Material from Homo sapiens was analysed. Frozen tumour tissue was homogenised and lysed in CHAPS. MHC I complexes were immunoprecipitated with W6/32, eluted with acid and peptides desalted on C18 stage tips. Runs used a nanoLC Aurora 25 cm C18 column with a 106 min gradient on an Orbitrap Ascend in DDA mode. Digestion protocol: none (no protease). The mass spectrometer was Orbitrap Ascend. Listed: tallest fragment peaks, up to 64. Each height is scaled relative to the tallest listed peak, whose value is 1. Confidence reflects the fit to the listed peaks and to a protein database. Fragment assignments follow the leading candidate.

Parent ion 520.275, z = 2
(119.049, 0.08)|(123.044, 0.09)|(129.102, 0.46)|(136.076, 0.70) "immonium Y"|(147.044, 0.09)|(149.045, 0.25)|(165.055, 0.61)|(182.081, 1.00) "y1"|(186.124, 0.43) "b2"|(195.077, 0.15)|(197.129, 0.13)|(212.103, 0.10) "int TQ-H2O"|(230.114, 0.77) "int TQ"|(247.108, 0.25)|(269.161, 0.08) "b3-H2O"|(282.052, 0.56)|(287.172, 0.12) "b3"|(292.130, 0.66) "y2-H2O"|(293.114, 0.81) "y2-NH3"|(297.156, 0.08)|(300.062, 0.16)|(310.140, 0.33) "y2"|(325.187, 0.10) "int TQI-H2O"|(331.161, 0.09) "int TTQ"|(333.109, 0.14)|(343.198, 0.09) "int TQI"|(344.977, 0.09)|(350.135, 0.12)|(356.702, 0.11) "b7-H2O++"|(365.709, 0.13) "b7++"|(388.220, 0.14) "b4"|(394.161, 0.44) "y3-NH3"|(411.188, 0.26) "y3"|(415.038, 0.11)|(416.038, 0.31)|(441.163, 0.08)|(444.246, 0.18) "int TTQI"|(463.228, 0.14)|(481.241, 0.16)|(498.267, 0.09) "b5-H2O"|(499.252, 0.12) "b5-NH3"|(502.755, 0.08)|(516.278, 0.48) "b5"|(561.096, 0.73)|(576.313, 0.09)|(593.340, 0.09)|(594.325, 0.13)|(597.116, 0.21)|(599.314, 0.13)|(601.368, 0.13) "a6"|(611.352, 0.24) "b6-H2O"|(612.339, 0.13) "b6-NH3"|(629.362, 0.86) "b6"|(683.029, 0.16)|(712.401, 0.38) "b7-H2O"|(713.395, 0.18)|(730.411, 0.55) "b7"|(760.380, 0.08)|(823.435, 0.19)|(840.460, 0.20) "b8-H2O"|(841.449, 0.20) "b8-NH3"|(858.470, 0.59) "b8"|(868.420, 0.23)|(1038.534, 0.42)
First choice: GKTTQITQY
Assignment confidence: uncertain
Alternatives: GKTTQLTQY, uncertain
The sequence fits with Ile and with Leu.
Measured neutral mass: 1038.535 Da